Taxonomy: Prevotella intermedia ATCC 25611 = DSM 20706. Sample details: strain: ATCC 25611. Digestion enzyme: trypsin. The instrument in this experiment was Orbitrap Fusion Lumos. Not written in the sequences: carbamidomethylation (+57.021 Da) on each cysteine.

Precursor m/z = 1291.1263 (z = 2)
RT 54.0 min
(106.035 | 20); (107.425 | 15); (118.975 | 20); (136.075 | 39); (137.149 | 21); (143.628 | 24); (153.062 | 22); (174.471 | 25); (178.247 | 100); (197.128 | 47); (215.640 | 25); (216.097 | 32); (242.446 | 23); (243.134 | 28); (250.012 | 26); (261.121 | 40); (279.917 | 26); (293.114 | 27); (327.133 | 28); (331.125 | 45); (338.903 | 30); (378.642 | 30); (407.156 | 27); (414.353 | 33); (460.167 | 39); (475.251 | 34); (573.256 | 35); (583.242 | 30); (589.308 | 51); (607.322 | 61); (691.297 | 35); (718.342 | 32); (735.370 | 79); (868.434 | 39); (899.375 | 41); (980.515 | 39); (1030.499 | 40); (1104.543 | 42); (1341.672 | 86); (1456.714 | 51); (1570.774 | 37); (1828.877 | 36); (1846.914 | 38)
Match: IESNEYYLIDPLTHSAPYLTNGA, probability 0.90
Modifications: none; Molecular formula: C117H173N27O39; Monoisotopic mass: 2580.2384 Da; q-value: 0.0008; Observed mass: 2580.238 Da; Peptide ends: one end was not made by the enzyme; Residues whose order the peaks leave open: I1-E2, S3-E5, P11-T13, H14-A16, P17-Y18, L19-T20, N21-A23
Annotated peaks:
* 136.075 = imm Y
* 243.134 = b2
* 261.121 = y3
* 331.125 = internal-ESN
* 407.156 = internal-NEY
* 460.167 = internal-ESNE
* 475.251 = y5
* 573.256 = b5
* 607.322 = internal-PLTHSA
* 718.342 = y7-NH3
* 735.370 = y7
* 899.375 = b7
* 1030.499 = y10
* 1341.672 = y13
* 1456.714 = y14
* 1828.877 = b16-H2O
* 1846.914 = b16